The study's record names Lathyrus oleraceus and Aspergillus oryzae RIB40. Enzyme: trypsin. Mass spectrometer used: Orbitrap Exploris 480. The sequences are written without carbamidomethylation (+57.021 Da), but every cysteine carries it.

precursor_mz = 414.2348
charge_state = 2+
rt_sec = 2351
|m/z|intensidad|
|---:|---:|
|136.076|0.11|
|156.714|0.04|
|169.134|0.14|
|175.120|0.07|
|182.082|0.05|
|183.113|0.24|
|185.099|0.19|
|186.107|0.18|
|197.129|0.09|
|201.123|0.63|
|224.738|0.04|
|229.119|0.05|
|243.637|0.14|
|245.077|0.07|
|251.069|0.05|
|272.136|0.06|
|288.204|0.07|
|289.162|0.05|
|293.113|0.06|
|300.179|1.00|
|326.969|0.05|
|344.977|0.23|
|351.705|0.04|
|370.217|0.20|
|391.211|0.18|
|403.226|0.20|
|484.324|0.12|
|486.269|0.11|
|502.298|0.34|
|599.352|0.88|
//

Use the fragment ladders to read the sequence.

The precursor ion at m/z 414.2348 carries charge 2+, so its neutral mass is 826.455 Da.

The y series is read from the C-terminus and starts from water plus a proton (19.018):
y1 175.120: +156.102 = R
y2 288.204: +113.084 = L/I
y3 403.226: +115.022 = D
y4 502.298: +99.072 = V
y5 599.352: +97.054 = P
Last y ion to MH+: 228.11 = a gap consistent with D + L/I, or E + V, or M + P

That gives <228.11>PVDLR; these steps do not settle the rest. L is written for L/I.

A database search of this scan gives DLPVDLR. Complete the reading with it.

Gap 228.11 -> DL (228.111)
Total: 826.455 Da calculated, 826.455 Da from the precursor.

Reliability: 0.99
Annotation: 169.13 = int(PV-CO), 175.12 = y1, 197.13 = int(PV), 201.12 = a2, 229.12 = b2, 288.20 = y2, 300.18 = y5++, 403.23 = y3, 502.30 = y4, 599.35 = y5